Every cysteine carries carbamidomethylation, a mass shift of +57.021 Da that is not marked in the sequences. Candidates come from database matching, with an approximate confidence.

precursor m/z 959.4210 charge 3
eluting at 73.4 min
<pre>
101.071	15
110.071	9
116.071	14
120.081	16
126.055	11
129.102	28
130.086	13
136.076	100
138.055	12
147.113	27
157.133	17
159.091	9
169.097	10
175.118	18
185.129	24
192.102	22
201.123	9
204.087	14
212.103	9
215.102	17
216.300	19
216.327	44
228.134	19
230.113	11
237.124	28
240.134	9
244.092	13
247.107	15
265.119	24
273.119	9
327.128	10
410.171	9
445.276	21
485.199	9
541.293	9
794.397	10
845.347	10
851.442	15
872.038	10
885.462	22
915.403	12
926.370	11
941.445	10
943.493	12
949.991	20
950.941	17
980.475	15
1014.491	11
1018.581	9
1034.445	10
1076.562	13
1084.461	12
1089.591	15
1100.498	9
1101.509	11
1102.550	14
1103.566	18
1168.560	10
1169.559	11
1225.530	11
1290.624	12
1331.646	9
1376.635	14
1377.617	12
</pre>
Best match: YTYGPGATTIYPAAGGSDDWAYDQGIK + a calcium ion in place of two protons (+37.947 Da) (site open)
P(correct): 40%
Observed mass: 2875.241 Da
Peak assignments: 136.076 is immonium Y, 129.102 is y(1)-H2O, 237.124 is a(2), 147.113 is y(1), 265.119 is b(2), 445.276 is y(4), 980.475 is y(8), 247.107 is b(2)-H2O, 101.071 is immonium Q, 130.086 is y(1)-NH3, 230.113 is internal GAT, 926.370 is y(17)^2, 794.397 is y(7), 410.171 is b(3)-H2O, 240.134 is internal PAA, 541.293 is internal PGATTI, 273.119 is internal AGGS, 159.091 is immonium W, 485.199 is b(4), 212.103 is internal GPG

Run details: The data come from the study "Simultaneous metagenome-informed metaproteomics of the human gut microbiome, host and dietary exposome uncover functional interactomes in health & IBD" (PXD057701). Species in the dataset: Homo sapiens and Mus musculus. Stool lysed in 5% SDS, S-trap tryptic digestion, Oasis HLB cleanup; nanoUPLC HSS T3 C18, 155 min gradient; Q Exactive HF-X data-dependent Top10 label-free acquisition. Digestion protease: trypsin. For these spectra the fragmentation method was HCD.